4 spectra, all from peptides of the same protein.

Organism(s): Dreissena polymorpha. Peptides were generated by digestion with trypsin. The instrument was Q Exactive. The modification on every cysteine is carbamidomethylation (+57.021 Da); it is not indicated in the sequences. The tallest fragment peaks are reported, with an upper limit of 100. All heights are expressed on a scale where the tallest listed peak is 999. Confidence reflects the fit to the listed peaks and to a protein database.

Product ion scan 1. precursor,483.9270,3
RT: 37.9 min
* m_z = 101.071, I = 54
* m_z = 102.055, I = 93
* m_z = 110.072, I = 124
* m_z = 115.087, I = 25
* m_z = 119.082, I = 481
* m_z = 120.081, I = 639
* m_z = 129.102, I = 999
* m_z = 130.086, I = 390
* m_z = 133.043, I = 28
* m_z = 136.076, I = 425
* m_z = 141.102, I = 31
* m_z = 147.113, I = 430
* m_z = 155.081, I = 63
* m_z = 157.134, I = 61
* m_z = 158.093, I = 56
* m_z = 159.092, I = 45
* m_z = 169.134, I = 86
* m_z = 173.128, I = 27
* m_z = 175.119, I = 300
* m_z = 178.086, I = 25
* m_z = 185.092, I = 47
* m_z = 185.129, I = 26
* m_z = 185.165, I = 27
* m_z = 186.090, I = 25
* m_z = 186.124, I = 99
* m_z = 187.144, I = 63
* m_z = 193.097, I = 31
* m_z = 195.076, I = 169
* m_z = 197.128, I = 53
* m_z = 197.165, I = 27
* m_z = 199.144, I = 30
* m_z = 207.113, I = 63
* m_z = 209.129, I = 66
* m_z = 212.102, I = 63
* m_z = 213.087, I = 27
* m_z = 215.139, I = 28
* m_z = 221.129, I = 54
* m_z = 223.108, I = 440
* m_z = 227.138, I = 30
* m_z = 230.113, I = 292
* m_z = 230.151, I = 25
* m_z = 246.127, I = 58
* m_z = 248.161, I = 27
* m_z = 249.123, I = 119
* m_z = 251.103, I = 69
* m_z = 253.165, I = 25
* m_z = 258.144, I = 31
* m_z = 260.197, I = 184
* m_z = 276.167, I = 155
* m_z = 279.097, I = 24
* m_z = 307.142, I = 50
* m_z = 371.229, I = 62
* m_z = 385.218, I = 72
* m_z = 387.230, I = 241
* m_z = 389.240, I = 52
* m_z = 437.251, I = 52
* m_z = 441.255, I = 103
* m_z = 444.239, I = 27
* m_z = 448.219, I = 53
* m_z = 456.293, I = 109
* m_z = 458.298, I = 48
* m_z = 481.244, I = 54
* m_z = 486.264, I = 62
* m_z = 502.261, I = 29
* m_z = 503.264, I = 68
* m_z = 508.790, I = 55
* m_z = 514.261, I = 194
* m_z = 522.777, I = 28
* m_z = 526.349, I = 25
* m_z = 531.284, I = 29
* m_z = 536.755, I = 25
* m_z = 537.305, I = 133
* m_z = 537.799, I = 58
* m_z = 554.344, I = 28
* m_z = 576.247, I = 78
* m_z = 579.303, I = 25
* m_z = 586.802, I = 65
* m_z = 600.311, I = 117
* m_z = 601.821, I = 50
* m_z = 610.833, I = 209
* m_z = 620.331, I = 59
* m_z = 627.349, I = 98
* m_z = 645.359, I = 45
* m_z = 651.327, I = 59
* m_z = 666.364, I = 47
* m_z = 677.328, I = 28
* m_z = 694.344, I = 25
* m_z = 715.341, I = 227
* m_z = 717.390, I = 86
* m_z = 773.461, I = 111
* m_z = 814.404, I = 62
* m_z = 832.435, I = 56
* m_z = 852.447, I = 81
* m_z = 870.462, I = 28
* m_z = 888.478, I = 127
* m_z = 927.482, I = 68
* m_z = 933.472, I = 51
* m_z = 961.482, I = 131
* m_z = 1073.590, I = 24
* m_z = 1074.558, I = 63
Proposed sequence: TQFGKDLRDELK
Reliability: firm, 99%
Ions assigned:
  129.102 y1-H2O
  120.081 imm F
  147.113 y1
  130.086 y1-NH3
  230.113 b2
  387.230 y6²⁺
  610.833 y10²⁺
  514.261 internal-LRDE
  260.197 y2
  537.305 y9²⁺
  888.478 y7
  773.461 y6
  102.055 imm E
  385.218 internal-DLR
  212.102 b2-H2O
  371.229 y3-H2O
  508.790 y8²⁺
  101.071 imm Q
  448.219 internal-FGKD
  389.240 y3
  677.328 b6
  870.462 y7-H2O
  213.087 b2-NH3
  1073.590 y9

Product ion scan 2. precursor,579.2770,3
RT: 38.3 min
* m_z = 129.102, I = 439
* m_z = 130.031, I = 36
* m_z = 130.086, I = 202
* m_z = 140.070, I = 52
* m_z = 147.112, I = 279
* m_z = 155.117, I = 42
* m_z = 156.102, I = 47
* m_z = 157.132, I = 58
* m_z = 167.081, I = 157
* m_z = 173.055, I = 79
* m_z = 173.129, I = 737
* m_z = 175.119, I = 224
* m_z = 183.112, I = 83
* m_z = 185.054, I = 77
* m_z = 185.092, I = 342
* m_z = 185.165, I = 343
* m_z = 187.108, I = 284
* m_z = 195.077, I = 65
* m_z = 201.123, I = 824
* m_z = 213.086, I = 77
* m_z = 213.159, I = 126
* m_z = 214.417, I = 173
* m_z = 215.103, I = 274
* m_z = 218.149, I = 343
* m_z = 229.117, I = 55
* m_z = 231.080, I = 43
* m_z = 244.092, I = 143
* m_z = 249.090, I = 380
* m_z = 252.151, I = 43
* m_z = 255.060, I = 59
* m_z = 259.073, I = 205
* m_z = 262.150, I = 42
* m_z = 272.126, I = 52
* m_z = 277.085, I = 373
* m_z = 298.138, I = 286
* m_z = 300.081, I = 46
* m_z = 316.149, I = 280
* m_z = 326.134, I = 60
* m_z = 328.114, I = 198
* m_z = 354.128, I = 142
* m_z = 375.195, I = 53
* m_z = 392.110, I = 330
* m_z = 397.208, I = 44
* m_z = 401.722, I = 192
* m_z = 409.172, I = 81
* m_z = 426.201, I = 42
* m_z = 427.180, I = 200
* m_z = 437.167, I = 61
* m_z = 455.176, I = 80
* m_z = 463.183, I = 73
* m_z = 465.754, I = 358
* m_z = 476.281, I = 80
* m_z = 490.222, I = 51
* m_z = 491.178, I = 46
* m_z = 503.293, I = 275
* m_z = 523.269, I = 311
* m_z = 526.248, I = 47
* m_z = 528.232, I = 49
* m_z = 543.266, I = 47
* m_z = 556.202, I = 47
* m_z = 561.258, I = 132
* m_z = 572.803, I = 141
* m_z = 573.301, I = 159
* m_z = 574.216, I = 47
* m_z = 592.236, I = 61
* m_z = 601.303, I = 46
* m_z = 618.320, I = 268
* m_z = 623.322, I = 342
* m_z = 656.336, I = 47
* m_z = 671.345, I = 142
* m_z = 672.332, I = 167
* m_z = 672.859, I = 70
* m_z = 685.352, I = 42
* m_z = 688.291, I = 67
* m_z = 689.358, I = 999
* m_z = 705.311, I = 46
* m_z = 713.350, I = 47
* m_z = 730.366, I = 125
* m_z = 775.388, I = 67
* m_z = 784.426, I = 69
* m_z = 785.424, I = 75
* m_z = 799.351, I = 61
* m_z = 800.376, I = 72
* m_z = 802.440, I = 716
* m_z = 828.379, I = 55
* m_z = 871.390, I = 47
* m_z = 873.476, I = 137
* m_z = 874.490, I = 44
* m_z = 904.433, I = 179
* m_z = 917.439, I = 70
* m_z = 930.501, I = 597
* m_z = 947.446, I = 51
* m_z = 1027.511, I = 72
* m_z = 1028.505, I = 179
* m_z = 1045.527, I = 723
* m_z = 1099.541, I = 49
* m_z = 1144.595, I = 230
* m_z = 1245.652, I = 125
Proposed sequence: M[+15.9949]EDVTVDGALADREAK
Reliability: firm, 99%
Ions assigned:
  689.358 y6
  201.123 y2-NH3
  1045.527 y10
  802.440 y7
  930.501 y9
  129.102 y1-H2O
  249.090 a2
  277.085 b2
  465.754 y9²⁺
  218.149 y2
  623.322 y12²⁺
  392.110 b3
  523.269 y10²⁺
  298.138 internal-DVT-H2O
  187.108 internal-DV-CO
  316.149 internal-DVT
  147.112 y1
  503.293 y4
  215.103 internal-DV
  618.320 y5
  1144.595 y11
  259.073 b2-H2O
  130.086 y1-NH3
  427.180 b4-CH4SO
  328.114 b3-CH4SO
  401.722 y7²⁺
  1028.505 y10-NH3
  672.332 y6-NH3
  573.301 y11²⁺ isotope
  244.092 internal-DGA
  671.345 y6-H2O
  572.803 y11²⁺
  873.476 y8
  730.366 y14²⁺
  1245.652 y12
  173.055 internal-DG
  213.086 b2-CH4SO
  785.424 y7-NH3
  463.183 a4
  1027.511 y10-H2O
  672.859 y13²⁺
  784.426 y7-H2O
  592.236 b5
  799.351 b8-CH4SO
  272.126 internal-VDG
  528.232 b5-CH4SO
  574.216 b5-H2O
  601.303 y5-NH3
  491.178 b4
  252.151 y4²⁺

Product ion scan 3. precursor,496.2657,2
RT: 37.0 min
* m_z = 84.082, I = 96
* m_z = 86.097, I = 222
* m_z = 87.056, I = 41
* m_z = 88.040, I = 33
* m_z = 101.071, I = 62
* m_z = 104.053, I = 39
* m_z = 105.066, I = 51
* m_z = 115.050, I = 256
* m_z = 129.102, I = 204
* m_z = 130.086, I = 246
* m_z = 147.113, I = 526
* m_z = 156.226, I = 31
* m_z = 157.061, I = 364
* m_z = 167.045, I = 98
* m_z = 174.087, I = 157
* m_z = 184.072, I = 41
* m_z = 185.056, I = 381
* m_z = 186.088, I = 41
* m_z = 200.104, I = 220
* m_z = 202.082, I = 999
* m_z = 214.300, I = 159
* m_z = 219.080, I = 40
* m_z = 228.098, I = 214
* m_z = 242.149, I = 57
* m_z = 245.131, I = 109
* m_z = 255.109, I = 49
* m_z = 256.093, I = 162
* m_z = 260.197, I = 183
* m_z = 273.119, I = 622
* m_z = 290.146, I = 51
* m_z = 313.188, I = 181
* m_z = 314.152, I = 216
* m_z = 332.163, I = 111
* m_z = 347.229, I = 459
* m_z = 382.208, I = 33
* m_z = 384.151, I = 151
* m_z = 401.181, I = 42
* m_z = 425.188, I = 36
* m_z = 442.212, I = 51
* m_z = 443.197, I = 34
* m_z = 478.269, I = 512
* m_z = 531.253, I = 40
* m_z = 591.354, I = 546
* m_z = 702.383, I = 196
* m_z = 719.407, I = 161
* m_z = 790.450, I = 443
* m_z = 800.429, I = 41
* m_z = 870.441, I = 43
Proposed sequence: SNAQIMSIK
Reliability: firm, 99%
Ions assigned:
  202.082 b2
  273.119 b3
  591.354 y5
  147.113 y1
  478.269 y4
  347.229 y3
  790.450 y7
  185.056 b2-NH3
  130.086 y1-NH3
  86.097 imm L/I
  200.104 internal-AQ
  314.152 internal-IMS-H2O
  129.102 y1-H2O
  702.383 y6-NH3
  260.197 y2
  313.188 internal-AQI
  256.093 b3-NH3
  719.407 y6
  174.087 a2
  384.151 b4-NH3
  332.163 internal-IMS
  245.131 internal-IM
  84.082 imm K-NH3
  101.071 imm Q
  242.149 internal-QI
  255.109 b3-H2O
  401.181 b4
  186.088 internal-NA
  184.072 b2-H2O
  87.056 imm N
  219.080 internal-MS
  104.053 imm M

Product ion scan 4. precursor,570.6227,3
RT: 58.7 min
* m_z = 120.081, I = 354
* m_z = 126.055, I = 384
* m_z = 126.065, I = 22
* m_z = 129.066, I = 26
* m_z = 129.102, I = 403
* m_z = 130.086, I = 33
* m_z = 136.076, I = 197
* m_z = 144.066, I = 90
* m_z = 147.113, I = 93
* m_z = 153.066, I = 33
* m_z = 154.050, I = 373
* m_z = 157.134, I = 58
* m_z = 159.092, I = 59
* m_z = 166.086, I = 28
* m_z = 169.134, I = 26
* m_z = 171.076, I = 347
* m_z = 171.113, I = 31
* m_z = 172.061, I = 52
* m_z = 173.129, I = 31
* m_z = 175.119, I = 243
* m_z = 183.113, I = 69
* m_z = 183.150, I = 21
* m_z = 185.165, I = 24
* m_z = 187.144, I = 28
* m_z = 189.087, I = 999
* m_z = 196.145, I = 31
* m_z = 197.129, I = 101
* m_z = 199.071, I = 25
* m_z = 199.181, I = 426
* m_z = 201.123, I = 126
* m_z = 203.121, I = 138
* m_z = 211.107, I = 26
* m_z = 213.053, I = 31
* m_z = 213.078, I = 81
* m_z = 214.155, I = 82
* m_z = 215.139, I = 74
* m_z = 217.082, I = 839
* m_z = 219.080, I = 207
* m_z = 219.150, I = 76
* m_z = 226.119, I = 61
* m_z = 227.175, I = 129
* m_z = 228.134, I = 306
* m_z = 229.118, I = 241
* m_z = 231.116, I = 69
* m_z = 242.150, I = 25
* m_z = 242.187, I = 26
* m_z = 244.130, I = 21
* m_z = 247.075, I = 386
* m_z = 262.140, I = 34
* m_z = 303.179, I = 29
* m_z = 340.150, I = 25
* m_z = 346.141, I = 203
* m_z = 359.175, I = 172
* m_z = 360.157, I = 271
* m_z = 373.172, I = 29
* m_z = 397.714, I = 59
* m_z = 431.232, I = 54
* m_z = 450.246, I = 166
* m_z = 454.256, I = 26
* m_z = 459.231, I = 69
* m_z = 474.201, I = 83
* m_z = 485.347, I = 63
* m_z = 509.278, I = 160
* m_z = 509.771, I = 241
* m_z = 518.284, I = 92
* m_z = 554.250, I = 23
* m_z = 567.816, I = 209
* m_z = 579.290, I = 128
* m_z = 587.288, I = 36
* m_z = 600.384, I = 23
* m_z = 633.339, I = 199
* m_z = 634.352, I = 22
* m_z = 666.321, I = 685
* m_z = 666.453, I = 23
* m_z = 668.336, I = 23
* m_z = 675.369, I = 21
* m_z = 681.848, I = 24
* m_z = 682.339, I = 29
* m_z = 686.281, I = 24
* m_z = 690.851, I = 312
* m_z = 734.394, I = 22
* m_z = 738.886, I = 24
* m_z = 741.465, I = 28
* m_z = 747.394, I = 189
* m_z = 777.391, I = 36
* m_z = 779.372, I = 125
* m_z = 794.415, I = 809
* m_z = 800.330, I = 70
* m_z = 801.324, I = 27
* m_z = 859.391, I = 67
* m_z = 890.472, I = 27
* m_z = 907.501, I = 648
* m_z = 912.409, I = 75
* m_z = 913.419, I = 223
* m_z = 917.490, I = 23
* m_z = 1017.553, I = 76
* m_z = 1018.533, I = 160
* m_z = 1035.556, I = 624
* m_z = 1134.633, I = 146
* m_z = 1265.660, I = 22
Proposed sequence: SEIDMVQIKSEFQR
Reliability: firm, 99%
Ions assigned:
  189.087 a2
  217.082 b2
  794.415 y6
  666.321 y5
  907.501 y7
  1035.556 y8
  247.075 internal-DM
  120.081 imm F
  690.851 y11²⁺
  228.134 internal-VQ
  360.157 internal-IDM
  175.119 y1
  229.118 internal-ID
  509.771 y8-NH3²⁺
  567.816 y9²⁺
  219.080 internal-DM-CO
  346.141 internal-DMV
  633.339 y10²⁺
  747.394 y12²⁺
  359.175 internal-MVQ
  450.246 y3
  509.278 y8-H2O²⁺
  1018.533 y8-NH3
  1134.633 y9
  203.121 internal-MV-CO
  579.290 y4
  201.123 internal-ID-CO
  518.284 y8²⁺
  474.201 internal-DMVQ
  214.155 internal-QI-CO
  1017.553 y8-H2O
  231.116 internal-MV
  459.231 internal-IDMV
  397.714 y6²⁺
  777.391 y6-NH3
  682.339 y11-NH3²⁺
  303.179 y2
  890.472 y7-NH3
  242.187 internal-IK
  454.256 y7²⁺
  199.071 b2-H2O
  242.150 internal-QI
  738.886 y12-NH3²⁺
  681.848 y11-H2O²⁺
  1265.660 y10

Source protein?
Annexin (DPMN_055249, A0A9D4HQH4).

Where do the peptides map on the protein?
TQFGKDLRDELK (59-70), SNAQIMSIK (118-126), MEDVTVDGALADREAK (162-177), SEIDMVQIKSEFQR (277-290).

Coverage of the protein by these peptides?
Coverage = 51/319 residues = 16%.